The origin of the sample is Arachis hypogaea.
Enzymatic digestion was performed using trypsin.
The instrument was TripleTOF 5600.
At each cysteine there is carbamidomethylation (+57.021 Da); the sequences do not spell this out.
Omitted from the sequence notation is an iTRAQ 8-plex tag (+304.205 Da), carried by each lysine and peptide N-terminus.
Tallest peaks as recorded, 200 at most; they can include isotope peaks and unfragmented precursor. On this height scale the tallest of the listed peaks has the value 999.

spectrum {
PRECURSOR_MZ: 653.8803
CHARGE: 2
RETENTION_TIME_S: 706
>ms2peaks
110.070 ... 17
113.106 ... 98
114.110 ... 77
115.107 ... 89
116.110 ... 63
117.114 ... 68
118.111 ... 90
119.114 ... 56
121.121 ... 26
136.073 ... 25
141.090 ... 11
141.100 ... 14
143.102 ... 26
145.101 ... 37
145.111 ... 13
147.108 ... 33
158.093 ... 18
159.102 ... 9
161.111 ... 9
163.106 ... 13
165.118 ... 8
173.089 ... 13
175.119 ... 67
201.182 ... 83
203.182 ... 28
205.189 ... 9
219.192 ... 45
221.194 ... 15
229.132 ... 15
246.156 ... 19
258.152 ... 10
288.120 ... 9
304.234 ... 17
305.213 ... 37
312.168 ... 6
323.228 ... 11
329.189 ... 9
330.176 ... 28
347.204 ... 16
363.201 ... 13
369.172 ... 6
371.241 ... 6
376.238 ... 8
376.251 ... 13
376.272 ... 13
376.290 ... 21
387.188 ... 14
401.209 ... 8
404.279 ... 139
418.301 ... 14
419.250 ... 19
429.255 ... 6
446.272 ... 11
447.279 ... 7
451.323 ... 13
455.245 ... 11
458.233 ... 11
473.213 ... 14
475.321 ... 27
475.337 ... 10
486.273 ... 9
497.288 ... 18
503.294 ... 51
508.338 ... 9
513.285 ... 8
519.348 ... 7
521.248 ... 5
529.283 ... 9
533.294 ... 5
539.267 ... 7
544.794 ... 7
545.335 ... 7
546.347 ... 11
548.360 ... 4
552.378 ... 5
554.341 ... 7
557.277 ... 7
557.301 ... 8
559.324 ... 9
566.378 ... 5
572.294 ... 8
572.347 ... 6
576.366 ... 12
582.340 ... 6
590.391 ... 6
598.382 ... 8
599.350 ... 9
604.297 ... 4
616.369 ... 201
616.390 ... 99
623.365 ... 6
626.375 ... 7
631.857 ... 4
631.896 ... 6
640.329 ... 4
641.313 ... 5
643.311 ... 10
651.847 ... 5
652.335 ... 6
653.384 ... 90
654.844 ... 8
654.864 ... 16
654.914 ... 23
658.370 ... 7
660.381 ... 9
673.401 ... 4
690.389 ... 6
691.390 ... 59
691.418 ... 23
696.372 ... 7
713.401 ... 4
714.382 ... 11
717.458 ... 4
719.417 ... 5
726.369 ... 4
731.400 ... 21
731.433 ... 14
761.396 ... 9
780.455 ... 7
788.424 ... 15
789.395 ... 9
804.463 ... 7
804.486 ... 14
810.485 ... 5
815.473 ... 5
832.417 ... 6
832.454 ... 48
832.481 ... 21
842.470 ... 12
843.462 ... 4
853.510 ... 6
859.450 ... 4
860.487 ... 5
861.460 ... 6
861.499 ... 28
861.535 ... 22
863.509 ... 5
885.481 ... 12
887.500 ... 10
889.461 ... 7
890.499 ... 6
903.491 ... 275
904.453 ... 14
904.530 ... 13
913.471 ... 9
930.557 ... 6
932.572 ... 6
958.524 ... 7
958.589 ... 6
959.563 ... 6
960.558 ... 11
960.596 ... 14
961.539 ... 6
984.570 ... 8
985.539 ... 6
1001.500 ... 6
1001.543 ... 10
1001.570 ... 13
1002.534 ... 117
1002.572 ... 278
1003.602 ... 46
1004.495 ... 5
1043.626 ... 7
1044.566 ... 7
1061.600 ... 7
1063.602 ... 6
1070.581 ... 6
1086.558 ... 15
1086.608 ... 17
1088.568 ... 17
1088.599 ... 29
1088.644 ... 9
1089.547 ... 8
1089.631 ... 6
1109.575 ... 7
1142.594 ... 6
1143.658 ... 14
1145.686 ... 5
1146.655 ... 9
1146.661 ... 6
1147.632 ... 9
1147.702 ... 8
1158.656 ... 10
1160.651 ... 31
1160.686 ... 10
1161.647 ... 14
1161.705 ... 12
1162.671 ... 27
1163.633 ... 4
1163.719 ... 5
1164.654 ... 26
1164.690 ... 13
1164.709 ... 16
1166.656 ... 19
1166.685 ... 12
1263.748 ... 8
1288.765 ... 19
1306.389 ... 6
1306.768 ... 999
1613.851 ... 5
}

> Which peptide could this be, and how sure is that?
1. VATDIGVTAR	confident

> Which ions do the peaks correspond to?
175.119: y1
246.156: y2
347.204: y3
446.272: y4
503.294: y5
731.400: y7
832.454: y8
903.491: y9
404.279: b1
475.321: b2
576.366: b3
691.390: b4
804.486: b5
861.499: b6
960.558: b7
158.093: y1-NH3
229.132: y2-NH3
329.189: y3-H2O
330.176: y3-NH3
486.273: y5-NH3
599.350: y6-NH3
713.401: y7-H2O
714.382: y7-NH3
885.481: y9-H2O
376.290: a1
932.572: a7
1306.768: prec
288.120: int ATD
387.188: int TDIG
305.213: cleaved tag
113.106: reporter
114.110: reporter
115.107: reporter
116.110: reporter
117.114: reporter
118.111: reporter
119.114: reporter
121.121: reporter
447.279: y4 isotope